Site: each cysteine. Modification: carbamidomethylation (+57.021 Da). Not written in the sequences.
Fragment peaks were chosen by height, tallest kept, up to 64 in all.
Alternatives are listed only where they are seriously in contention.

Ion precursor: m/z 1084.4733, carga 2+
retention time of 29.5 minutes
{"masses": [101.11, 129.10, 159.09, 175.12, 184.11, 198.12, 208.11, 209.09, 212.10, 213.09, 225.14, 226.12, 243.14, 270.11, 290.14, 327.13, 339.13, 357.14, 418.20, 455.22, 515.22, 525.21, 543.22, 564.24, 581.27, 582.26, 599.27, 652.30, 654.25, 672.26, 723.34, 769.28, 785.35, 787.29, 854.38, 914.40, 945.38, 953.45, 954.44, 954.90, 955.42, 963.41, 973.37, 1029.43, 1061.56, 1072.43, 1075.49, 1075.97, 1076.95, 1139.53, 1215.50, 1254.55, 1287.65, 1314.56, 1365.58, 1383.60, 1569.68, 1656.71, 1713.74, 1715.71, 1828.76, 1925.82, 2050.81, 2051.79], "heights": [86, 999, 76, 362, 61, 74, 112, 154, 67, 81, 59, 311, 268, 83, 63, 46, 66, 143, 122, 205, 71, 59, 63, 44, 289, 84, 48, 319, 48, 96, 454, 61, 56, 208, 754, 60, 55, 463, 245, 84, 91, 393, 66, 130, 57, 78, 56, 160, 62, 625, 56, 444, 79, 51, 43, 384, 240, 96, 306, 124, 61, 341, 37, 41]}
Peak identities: 175.12 y1+; 290.14 y2+; 418.20 y3+; 581.27 y4+; 652.30 y5+; 723.34 y6+; 854.38 y7+; 953.45 y8+; 1139.53 y9+; 1254.55 y10+; 1383.60 y11+; 1569.68 y12+; 1656.71 y13+; 1713.74 y14+; 1828.76 y15+; 1925.82 y16+; 963.41 y16++; 243.14 b2+; 455.22 b4+; 599.27 b6+; 785.35 b7+; 914.40 b8+; 1029.43 b9+; 1215.50 b10+; 1314.56 b11+; 564.24 y4-NH3+; 1365.58 y11-H2O+; 954.90 y16-NH3++; 225.14 b2-H2O+; 226.12 b2-NH3+; 101.11 a1+; 1075.97 precursor-NH3++; 184.11 int(NP-CO); 212.10 int(NP); 213.09 int(PD); 270.11 int(PDG); 327.13 int(NPD); 357.14 int(PDGS); 543.22 int(PDGSW); 672.26 int(PDGSWE); 159.09 imm(W)
Assignment: KNPDGSWEDWVMAAYQDR
Match confidence: almost certain, 99%
Other candidates: nothing close
Molecular formula: C95H134N26O31S | Theoretical neutral mass: 2166.9429 Da | Precursor mass error: -5.0 ppm | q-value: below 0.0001 | Precursor neutral mass: 2166.932 Da | Order not shown by the fragments: K1-N2

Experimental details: Protease for the digest: trypsin. The experiment used Orbitrap Exploris 480 as its mass spectrometer.